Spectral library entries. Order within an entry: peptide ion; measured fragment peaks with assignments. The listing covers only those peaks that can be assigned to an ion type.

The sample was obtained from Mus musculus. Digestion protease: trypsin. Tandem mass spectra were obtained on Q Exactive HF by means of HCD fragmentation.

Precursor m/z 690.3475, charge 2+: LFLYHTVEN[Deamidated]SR
• 262.150|100 y2
• 261.159|44 b2
• 175.118|31 y1
• 233.164|26 a2
• 120.080|24 imm F
• 843.388|21 y7
• 706.331|20 y6
• 136.075|17 imm Y
• 301.129|10 internal YH
• 1006.453|9 y8
• 1119.545|9 y9
• 158.092|5 y1-17
• 413.196|4 y7-18^2
• 506.221|4 y4
• 377.177|4 y3
• 374.245|4 b3
• 201.122|4 internal TV
• 422.201|4 y7^2
• 239.112|4 internal HT
• 605.288|4 y5
• 1248.615|3 y10-18
• 681.352|3 precursor-18^2
• 414.212|3 internal LYH
• 173.128|3 internal TV-28
• 273.133|2 internal YH-28
• 681.839|2 precursor-17^2
• 157.109|2 y1-18
• 503.734|2 y8^2
Confidence: very high

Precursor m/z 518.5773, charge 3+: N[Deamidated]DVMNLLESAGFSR
• 466.240|100 y4
• 624.306|94 y6
• 120.081|94 imm F
• 753.346|92 y7
• 175.119|41 y1
• 537.273|33 y5
• 245.123|30 y2-17
• 231.061|30 b2
• 735.337|29 y7-18
• 330.128|28 b3
• 246.091|26 internal MN
• 671.269|14 b6-17
• 159.076|14 internal SA
• 558.187|14 b5-17
• 688.298|13 b6
• 409.216|13 y3
• 262.148|13 y2
• 345.155|12 internal VMN
• 359.171|11 internal MNL
• 131.080|11 internal SA-28
• 866.419|11 y8
• 200.139|11 internal NL-28
• 341.214|10 internal NLL
• 228.134|10 internal NL
• 158.091|10 y1-17
• 203.064|9 a2
• 575.208|9 b5
• 231.116|9 internal VM
Confidence: high

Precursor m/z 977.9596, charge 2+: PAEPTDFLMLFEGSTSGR
• 169.096|100 b2
• 1657.780|81 y15
• 298.138|77 b3
• 1084.503|74 y10
• 1197.595|56 y11
• 141.102|55 a2
• 840.368|47 y8
• 953.466|47 y9
• 1344.662|38 y12
• 564.271|31 y6
• 314.133|28 internal PTD
• 175.118|24 y1
• 1459.699|20 y13
• 461.203|19 internal PTDF
• 693.307|18 y7
• 120.081|16 imm F
• 611.268|15 b6
• 574.287|13 internal PTDFL
• 1560.724|13 y14
• 227.103|10 internal EP
• 270.144|10 a3
• 296.124|9 internal PTD-18
• 171.113|9 internal PT-28
• 705.323|6 internal PTDFLM
• 217.080|6 internal TD
• 507.244|6 y5
• 199.107|6 internal PT
• 758.337|5 b7
• 1857.852|5 y17
• 478.231|4 b5-18
• 181.097|4 internal PT-18
Confidence: very high